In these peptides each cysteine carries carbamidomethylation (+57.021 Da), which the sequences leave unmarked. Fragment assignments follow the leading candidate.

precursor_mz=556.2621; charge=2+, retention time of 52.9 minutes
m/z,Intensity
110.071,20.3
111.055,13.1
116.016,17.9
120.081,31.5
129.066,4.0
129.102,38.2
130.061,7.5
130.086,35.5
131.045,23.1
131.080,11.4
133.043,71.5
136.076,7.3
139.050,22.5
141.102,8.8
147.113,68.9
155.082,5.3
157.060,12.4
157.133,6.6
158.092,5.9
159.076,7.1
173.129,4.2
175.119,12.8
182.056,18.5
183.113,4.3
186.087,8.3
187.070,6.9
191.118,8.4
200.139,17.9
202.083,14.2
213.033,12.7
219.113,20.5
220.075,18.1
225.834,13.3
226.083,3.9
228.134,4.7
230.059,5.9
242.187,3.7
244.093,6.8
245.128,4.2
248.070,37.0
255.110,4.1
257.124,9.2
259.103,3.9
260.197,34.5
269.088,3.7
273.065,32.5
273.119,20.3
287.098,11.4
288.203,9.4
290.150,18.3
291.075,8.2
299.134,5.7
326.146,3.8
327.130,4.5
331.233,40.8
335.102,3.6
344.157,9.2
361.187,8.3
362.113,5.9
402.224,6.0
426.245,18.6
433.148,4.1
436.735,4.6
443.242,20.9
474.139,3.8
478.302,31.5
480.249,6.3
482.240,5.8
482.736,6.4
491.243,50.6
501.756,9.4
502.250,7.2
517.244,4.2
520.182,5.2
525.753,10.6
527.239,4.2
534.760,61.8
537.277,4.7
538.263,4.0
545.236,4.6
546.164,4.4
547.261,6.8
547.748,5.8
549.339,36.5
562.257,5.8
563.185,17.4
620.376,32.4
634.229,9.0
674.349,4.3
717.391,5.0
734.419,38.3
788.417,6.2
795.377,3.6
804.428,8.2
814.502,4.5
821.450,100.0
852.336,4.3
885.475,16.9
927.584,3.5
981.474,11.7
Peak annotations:
147.11,y_1
260.20,y_2
331.23,y_3
478.30,y_4
549.34,y_5
620.38,y_6
734.42,y_7
821.45,y_8
981.47,y_9
491.24,y_9++
131.05,b_1
291.08,b_2
563.19,b_5
634.23,b_6
852.34,b_8
129.10,y_1-H2O
130.09,y_1-NH3
242.19,y_2-H2O
717.39,y_7-NH3
804.43,y_8-NH3
402.22,y_8-H2O++
482.24,y_9-H2O++
482.74,y_9-NH3++
273.07,b_2-H2O
474.14,b_4-H2O
546.16,b_5-NH3
547.26,precursor-H2O++
547.75,precursor-NH3++
158.09,internal NA-CO
186.09,internal NA
191.12,internal AF-CO
202.08,internal SN
219.11,internal AF
220.08,internal CS-CO
230.06,internal CS-H2O
248.07,internal CS
255.11,internal SNA-H2O
257.12,internal NAA
273.12,internal SNA
290.15,internal AAF
344.16,internal SNAA
361.19,internal AAFA
362.11,internal CSN
433.15,internal CSNA
120.08,immonium F
133.04,immonium C(cam)
Peptide: [Carbamyl]-SCSNAAFALK - 90%
Modifications: carbamylation on the N-terminus
Molecular formula: C46H74N14O16S
Monoisotopic mass: 1110.5128 Da
Precursor error: -2.8 ppm
From protein: AT-rich interactive domain-containing protein 2 (ARID2, Q68CP9)
Position in protein: 81-90
Protein's organism: Homo sapiens
Residues the ladder does not order: none

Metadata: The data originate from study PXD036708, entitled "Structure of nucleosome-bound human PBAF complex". The specimen is from Homo sapiens. Proteolysis: trypsin. Instrument = Q Exactive; fragmentation = HCD.